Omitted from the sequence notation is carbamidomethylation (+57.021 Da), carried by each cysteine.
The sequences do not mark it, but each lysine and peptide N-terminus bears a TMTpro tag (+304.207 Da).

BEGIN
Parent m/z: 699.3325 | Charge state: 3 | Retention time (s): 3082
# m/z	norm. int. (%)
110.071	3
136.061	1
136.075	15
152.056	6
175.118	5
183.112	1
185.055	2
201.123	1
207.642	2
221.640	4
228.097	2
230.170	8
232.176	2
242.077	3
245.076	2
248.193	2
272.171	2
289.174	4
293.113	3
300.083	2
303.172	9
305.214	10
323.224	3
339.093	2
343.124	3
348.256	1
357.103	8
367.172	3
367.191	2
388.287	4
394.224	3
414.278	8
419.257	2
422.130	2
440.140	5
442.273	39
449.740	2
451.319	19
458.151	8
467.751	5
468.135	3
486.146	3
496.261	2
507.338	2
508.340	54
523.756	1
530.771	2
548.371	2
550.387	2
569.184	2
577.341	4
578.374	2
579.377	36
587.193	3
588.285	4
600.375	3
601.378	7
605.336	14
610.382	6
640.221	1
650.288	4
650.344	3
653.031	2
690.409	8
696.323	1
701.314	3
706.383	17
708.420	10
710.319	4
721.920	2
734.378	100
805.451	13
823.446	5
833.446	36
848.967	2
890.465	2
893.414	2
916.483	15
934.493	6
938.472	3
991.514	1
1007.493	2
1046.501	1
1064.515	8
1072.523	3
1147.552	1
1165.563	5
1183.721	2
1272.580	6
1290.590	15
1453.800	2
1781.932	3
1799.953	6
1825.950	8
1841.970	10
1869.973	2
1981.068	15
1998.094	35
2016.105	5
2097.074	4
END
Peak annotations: b3 at 734.38, y2 at 508.34, b1 at 442.27, y3 at 579.38, b4 at 833.45, y1 at 451.32, a3 at 706.38, b9-H3PO4 at 1290.59, b5-H2O at 916.48, Y immonium at 136.08, b2 at 605.34, a4 at 805.45, y4 at 708.42, tag ion at 305.21, b2++ at 303.17, a1 at 414.28, y4-H2O at 690.41, y8-H3PO4 at 1064.52, b5 at 934.49, y5 at 823.45, b5++ at 467.75, y9-H3PO4 at 1165.56, b1++ at 221.64, a2 at 577.34, b8-H3PO4++ at 588.29, b10-H3PO4++ at 710.32, internal-YE at 293.11, y6 at 938.47, H immonium at 110.07, b6++ at 496.26, internal-DE at 245.08, y7-H3PO4 at 1007.49, b7-H3PO4++ at 530.77, b6 at 991.51, internal-VT at 201.12, internal-VT-H2O at 183.11
What it could be: {"HYEVTGS(ph)DDEAGK": "99%"}
Mods: phosphorylation on S7; Chemical formula: C74[13C]14H137N18[15N]4O34P; Calculated mass: 2094.9756 Da; Taxon: Mus musculus; Neutral mass: 2094.976 Da; Stretches of unproven order: none

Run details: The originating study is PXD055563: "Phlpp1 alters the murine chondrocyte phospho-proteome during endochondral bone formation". The sample comes from Mus musculus. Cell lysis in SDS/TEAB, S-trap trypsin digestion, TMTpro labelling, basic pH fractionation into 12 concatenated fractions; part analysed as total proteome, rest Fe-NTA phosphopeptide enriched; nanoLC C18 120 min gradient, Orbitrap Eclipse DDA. Proteolysis: trypsin.